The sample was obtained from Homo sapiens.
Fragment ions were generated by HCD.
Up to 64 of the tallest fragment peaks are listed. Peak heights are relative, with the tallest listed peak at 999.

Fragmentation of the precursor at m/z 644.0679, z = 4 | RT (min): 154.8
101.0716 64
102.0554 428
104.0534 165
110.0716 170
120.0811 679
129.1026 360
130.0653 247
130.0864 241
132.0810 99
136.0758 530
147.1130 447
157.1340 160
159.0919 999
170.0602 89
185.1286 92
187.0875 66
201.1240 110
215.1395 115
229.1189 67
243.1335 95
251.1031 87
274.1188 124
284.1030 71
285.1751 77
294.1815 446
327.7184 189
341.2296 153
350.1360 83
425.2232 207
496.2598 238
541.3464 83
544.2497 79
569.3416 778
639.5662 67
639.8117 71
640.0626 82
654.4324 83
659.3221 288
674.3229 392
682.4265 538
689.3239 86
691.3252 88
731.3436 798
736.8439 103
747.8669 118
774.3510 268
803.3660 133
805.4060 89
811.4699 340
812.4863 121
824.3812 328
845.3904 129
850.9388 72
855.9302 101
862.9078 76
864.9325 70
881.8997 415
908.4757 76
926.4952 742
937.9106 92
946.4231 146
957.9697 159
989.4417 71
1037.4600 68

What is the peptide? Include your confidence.
ALRVELEDWNGRTSTADYAMFK
How sure: 0.99

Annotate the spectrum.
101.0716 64 ?
102.0554 428 imm. E
104.0534 165 imm. M
110.0716 170 ?
120.0811 679 imm. F
129.1026 360 y1-H2O
130.0653 247 ?
130.0864 241 y1-NH3
132.0810 99 ?
136.0758 530 imm. Y
147.1130 447 y1
157.1340 160 a2
159.0919 999 imm. W
170.0602 89 ?
185.1286 92 b2
187.0875 66 ?
201.1240 110 VE-CO internal
215.1395 115 EL-CO internal
229.1189 67 VE internal
243.1335 95 EL internal
251.1031 87 ?
274.1188 124 ?
284.1030 71 ?
285.1751 77 b5^2+
294.1815 446 y2
327.7184 189 ?
341.2296 153 b3
350.1360 83 ADY internal
425.2232 207 y3
496.2598 238 y4
541.3464 83 a5
544.2497 79 ?
569.3416 778 b5
639.5662 67 parent-H2O^4+
639.8117 71 parent-NH3^4+
640.0626 82 parent-NH3^4+ M+1
654.4324 83 a6
659.3221 288 y5
674.3229 392 y12^2+
682.4265 538 b6
689.3239 86 ?
691.3252 88 ?
731.3436 798 y13^2+
736.8439 103 ?
747.8669 118 ?
774.3510 268 y6
803.3660 133 ?
805.4060 89 b14-H2O^2+
811.4699 340 b7
812.4863 121 ?
824.3812 328 y14^2+
845.3904 129 y7
850.9388 72 ?
855.9302 101 b15-H2O^2+
862.9078 76 ?
864.9325 70 b15^2+
881.8997 415 y15^2+
908.4757 76 ?
926.4952 742 b8
937.9106 92 y16-NH3^2+
946.4231 146 ?
957.9697 159 b17^2+
989.4417 71 ?
1037.4600 68 ?

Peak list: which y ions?
y1, y2, y3, y4, y5, y6, y7, y12, y13, y14 and y15.

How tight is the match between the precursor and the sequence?
The m/z should be 644.0668 in theory, so the error is +1.7 ppm.